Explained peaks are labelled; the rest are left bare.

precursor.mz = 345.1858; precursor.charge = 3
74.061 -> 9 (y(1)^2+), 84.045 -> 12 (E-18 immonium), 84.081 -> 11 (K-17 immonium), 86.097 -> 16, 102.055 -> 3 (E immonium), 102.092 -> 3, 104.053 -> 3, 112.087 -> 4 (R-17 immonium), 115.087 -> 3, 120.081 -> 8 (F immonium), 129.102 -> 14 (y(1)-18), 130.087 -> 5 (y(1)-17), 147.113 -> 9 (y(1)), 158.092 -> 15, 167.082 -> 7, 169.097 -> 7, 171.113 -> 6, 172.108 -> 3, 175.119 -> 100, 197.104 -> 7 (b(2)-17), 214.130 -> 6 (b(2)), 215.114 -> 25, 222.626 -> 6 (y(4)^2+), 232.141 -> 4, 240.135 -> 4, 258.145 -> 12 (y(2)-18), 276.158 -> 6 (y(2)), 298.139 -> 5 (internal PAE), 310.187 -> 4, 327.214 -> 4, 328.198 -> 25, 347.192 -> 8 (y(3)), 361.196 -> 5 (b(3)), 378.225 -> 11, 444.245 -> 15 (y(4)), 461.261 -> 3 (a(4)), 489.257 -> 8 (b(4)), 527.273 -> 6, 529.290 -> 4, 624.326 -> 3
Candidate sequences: {"GRFQTPAEK": 0.99}
Mods: none | Elemental formula: C45H72N14O14 | Calculated monoisotopic mass: 1032.5352 Da | Bond coverage: 7 of 8 | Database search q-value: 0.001 | Protein match: Large ribosomal subunit protein uL3 (RPL3, P14126) | Residues the ladder does not order: G1-R2

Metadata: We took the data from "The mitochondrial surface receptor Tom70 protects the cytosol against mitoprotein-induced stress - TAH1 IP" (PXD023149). Sample species: Saccharomyces cerevisiae. Experimental condition: material: cell lysate; extract: GFP-Trap immunoprecipitate. The digesting enzyme was trypsin. Acquired on Q Exactive HF. Peaks come from MaxQuant's processed lists, in which most multiply charged fragments are given as 1+.